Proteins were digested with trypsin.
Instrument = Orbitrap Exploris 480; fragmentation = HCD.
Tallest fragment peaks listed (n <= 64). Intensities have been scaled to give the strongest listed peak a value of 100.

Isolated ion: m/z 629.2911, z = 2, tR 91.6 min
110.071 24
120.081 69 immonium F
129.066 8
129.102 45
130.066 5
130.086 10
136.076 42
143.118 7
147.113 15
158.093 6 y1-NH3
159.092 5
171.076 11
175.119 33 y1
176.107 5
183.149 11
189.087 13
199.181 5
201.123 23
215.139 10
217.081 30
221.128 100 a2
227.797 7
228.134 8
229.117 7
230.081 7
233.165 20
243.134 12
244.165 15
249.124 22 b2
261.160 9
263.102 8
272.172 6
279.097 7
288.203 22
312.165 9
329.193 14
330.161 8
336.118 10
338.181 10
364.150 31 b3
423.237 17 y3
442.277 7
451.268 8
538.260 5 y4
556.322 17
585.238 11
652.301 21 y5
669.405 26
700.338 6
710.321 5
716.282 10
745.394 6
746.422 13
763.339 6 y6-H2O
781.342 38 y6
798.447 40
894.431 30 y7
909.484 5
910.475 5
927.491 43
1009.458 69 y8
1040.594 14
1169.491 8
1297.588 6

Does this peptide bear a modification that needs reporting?
The answer is no.

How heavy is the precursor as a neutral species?
Neutral mass: 1256.568 Da; formula: (m/z − 1.00728) × 2.

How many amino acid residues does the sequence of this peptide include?
10 residues long.

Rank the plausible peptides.
#1 TFDIENDTFR | firm
Further peaks fit a co-eluting peptide: TDLEELNLGPR (2+, m/z 628.83): b2 217.08, y2 272.17, y3 329.19, y4 442.28, y5 556.32, y6 669.41, y7 798.45, y8 927.49